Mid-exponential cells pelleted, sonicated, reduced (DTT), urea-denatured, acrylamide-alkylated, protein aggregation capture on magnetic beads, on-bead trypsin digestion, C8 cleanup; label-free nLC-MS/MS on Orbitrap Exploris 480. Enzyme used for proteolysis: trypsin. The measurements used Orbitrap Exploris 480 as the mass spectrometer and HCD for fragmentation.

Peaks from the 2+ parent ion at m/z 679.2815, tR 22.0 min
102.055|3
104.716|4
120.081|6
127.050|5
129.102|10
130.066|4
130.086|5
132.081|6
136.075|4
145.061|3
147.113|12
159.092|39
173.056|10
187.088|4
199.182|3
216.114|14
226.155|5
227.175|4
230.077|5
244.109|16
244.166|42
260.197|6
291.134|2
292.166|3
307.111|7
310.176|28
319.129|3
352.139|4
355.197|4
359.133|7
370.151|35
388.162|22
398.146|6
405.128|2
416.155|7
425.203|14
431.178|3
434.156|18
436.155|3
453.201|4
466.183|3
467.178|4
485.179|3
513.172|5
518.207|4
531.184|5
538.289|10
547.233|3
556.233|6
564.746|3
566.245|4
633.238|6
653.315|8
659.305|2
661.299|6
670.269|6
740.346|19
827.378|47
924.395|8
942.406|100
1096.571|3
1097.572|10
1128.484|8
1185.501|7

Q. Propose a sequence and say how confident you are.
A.
  GDGWDSSDLDYK	99%

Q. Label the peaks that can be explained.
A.
ion	m/z
y1	147.113
y2	310.176
y3	425.203
y4	538.289
y5	653.315
y6	740.346
y7	827.378
y8	942.406
y9	1128.484
y9++	564.746
y10	1185.501
b2	173.056
b3	230.077
b4	416.155
b5	531.184
y1-H2O	129.102
y1-NH3	130.086
y2-H2O	292.166
y8-H2O	924.395
y9-NH3++	556.233
b4-H2O	398.146
b5-H2O	513.172
a2	145.061
a4	388.162
internal GW-CO	216.114
internal GW	244.109
internal DGW	359.133
internal DSSD	405.128
internal SDLD	431.178
imm. Y	136.075
imm. W	159.092